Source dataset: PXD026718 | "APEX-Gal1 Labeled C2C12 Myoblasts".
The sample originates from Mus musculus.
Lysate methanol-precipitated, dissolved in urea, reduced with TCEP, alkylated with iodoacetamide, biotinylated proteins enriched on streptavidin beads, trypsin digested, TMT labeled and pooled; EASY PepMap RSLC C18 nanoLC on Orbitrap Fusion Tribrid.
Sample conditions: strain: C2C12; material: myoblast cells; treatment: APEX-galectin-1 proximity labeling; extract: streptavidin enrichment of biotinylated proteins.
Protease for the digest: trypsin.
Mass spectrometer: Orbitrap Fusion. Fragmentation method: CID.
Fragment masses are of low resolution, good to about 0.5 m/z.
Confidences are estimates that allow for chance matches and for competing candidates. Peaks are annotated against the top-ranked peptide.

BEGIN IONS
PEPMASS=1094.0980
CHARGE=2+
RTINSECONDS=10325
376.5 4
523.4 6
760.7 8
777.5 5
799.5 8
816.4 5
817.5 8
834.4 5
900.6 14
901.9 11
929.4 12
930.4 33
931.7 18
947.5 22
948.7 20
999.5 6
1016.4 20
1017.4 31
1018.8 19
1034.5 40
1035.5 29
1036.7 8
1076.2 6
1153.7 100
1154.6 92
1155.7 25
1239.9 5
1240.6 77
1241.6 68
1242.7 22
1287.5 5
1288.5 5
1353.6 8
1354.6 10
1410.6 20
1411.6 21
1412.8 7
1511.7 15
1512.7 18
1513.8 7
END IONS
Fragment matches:
y(1) 376.5
y(2) 523.4
y(4) 799.5
y(5) 900.6
y(6) 999.5
y(8) 1153.7
y(9) 1240.6
y(10) 1353.6
y(11) 1410.6
y(12) 1511.7
b(7) 777.5
b(8) 834.4
b(9) 947.5
b(10) 1034.5
b(13) 1287.5
b(8)-H2O 816.4
b(8)-NH3 817.5
b(9)-H2O 929.4
b(9)-NH3 930.4
b(10)-H2O 1016.4
b(10)-NH3 1017.4
b(10) isotope 1035.5
y(8) isotope 1154.6
y(9) isotope 1241.6
b(13) isotope 1288.5
y(11) isotope 1411.6
y(12) isotope 1512.7
Best hit: NTFAEITGLSPGVTYLFK(+229.16)
How sure: near certain, 99%
Modifications: a TMT 6/10/11-plex tag on K18
Formula: C100[13C]4H160N21[15N]O29
Monoisotopic mass: 2186.1826 Da
Explained intensity: 80%
Cleavages seen: 10 of 17
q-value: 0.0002
Measured neutral mass: 2186.181 Da
Residues the ladder does not order: N1-I6, P11-G12, Y15-L16